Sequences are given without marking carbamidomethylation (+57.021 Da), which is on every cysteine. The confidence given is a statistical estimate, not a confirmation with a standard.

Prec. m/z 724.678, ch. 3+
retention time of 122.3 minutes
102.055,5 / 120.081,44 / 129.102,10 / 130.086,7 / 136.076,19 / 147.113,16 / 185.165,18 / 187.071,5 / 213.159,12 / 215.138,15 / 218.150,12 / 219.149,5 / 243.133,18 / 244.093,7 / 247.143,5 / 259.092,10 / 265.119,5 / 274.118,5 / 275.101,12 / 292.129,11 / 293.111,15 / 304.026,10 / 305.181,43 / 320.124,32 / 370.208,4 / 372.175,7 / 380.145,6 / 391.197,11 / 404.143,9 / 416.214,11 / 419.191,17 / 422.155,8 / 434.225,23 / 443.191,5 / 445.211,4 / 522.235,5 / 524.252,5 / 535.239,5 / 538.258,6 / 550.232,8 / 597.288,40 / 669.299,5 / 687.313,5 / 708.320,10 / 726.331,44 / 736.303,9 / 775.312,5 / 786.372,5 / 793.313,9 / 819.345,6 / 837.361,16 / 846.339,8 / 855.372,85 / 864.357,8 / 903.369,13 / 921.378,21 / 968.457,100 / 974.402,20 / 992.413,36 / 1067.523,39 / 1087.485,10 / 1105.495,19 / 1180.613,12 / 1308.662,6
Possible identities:
* N[Deamidated]GFVMGEGAGALVLEEYESAK [99%]
Modifications: deamidation on N1 | Theoretical neutral mass: 2171.0093 Da | Explained intensity: 94% | Cleavages seen: 17 of 20 | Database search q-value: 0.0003 | Protein's organism: Helicobacter cinaedi | Observed mass: 2171.012 Da
Fragment assignments: [(147.113, "y1"), (218.150, "y2"), (305.181, "y3"), (434.225, "y4"), (597.288, "y5"), (726.331, "y6"), (855.372, "y7"), (968.457, "y8"), (1067.523, "y9"), (1180.613, "y10"), (1308.662, "y12"), (320.124, "b3"), (419.191, "b4"), (550.232, "b5"), (736.303, "b7"), (793.313, "b8"), (864.357, "b9"), (921.378, "b10"), (992.413, "b11"), (1105.495, "b12"), (129.102, "y1-H2O"), (130.086, "y1-NH3"), (416.214, "y4-H2O"), (708.320, "y6-H2O"), (837.361, "y7-H2O"), (775.312, "b8-H2O"), (846.339, "b9-H2O"), (903.369, "b10-H2O"), (974.402, "b11-H2O"), (1087.485, "b12-H2O"), (292.129, "a3"), (391.197, "a4"), (522.235, "a5"), (185.165, "LV-CO internal"), (187.071, "GE internal"), (213.159, "LV internal"), (215.138, "LE-CO internal"), (219.149, "FV-CO internal"), (243.133, "LE internal"), (244.093, "GEG internal"), (247.143, "FV internal"), (259.092, "EE internal"), (265.119, "EY-CO internal"), (275.101, "EY-H2O internal"), (293.111, "EY internal"), (372.175, "LEE internal"), (380.145, "YES internal"), (404.143, "EEY-H2O internal"), (422.155, "EEY internal"), (535.239, "LEEY internal"), (102.055, "imm. E"), (120.081, "imm. F"), (136.076, "imm. Y")]

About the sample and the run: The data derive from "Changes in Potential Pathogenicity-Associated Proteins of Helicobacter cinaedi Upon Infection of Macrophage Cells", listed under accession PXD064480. Origin (species): Helicobacter cinaedi CCUG 18818 = ATCC BAA-847. The sample: strain: ATCC BAA-847. Enzyme: trypsin. These spectra were measured on Q Exactive HF.